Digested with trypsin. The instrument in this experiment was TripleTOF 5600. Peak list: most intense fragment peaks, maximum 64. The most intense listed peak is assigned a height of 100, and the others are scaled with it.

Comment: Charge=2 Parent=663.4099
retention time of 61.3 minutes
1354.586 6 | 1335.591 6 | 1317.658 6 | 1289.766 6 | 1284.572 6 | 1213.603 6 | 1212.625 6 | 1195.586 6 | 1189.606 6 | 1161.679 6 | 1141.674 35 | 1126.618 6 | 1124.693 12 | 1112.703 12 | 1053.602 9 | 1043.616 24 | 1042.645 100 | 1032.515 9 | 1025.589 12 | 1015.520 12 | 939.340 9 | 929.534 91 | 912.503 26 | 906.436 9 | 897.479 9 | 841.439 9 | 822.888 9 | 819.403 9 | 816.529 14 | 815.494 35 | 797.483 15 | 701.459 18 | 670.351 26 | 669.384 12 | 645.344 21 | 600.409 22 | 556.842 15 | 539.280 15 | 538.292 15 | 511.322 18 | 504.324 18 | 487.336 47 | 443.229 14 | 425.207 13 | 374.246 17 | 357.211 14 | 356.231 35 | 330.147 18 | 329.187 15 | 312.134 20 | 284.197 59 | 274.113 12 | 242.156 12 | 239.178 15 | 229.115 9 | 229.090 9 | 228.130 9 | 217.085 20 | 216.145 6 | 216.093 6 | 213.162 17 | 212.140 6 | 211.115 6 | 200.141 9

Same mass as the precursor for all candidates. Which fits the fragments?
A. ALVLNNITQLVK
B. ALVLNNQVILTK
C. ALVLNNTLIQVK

Answer: C

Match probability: 99%
Assigned peaks: internal LV = 213.162, b3 = 284.197, y3-H2O = 356.231, y3-NH3 = 357.211, y3 = 374.246, b5 = 511.322, y5 = 600.409, y6 = 701.459, y7-H2O = 797.483, y7 = 815.494, y8-NH3 = 912.503, y8 = 929.534, y9-NH3 = 1025.589, y9 = 1042.645, y10 = 1141.674, b11-H2O = 1161.679